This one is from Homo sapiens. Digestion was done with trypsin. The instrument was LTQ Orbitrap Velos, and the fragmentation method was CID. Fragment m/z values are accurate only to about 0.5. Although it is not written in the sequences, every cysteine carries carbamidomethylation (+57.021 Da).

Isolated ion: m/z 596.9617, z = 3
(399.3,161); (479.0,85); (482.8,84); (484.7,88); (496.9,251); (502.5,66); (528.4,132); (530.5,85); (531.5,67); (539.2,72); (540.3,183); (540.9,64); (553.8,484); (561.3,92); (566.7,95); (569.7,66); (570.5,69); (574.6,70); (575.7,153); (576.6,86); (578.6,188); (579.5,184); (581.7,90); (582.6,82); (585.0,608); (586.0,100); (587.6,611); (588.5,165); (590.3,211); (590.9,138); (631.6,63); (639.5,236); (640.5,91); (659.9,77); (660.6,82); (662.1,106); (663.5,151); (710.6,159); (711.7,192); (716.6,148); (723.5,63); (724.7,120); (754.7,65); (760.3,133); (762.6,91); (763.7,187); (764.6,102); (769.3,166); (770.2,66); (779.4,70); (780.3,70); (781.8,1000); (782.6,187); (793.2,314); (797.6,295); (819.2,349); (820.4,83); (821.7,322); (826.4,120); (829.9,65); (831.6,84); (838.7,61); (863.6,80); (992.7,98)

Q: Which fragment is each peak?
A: 639.5 (y5); 710.6 (y6 +A); 797.6 (y7 +S); 399.3 (y7(2+)); 502.5 (b4); 716.6 (b6 +VD); 863.6 (b7 +F); 992.7 (b8 +E); 496.9 (b8(2+)); 819.2 (b14(2+)); 631.6 (b11-H2O(2+))

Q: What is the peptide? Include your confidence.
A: K[Label:13C(6)]FGYVDFESAEDLEK[Label:13C(6)] (confidence 0.99)

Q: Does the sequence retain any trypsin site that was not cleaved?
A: It has none.